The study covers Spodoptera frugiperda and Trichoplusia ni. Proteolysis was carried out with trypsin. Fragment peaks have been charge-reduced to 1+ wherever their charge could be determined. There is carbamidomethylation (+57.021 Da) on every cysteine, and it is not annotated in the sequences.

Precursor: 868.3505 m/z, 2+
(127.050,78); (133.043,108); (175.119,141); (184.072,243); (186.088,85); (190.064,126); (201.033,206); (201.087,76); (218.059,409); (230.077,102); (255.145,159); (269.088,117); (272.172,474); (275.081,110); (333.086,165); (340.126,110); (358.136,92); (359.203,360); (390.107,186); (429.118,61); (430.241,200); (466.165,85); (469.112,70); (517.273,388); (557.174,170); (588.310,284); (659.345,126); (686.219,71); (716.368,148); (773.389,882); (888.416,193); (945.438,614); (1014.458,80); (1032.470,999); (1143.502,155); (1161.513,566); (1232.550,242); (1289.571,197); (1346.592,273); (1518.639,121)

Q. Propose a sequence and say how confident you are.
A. GCGDGGAESGDGGAASASPR - 99%

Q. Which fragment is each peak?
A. 133.043 [imm C(cam)] | 175.119 [y1+] | 186.088 [GGA internal] | 190.064 [a2+] | 201.087 [AE internal] | 218.059 [b2+] | 230.077 [GDG internal] | 255.145 [y2-NH3+] | 272.172 [y2+] | 275.081 [b3+] | 333.086 [CGD internal] | 359.203 [y3+] | 390.107 [b4+] | 429.118 [b5-H2O+] | 430.241 [y4+] | 517.273 [y5+] | 557.174 [b7-H2O+] | 588.310 [y6+] | 659.345 [y7+] | 686.219 [b8-H2O+] | 716.368 [y8+] | 773.389 [y9+] | 888.416 [y10+] | 945.438 [y11+] | 1014.458 [y12-H2O+] | 1032.470 [y12+] | 1143.502 [y13-H2O+] | 1161.513 [y13+] | 1232.550 [y14+] | 1289.571 [y15+] | 1346.592 [y16+] | 1518.639 [y18+]

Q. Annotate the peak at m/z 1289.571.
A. At m/z 1289.571 the ion is y15+, which denotes the last 15 residues (GAESGDGGAASASPR), charge 1+.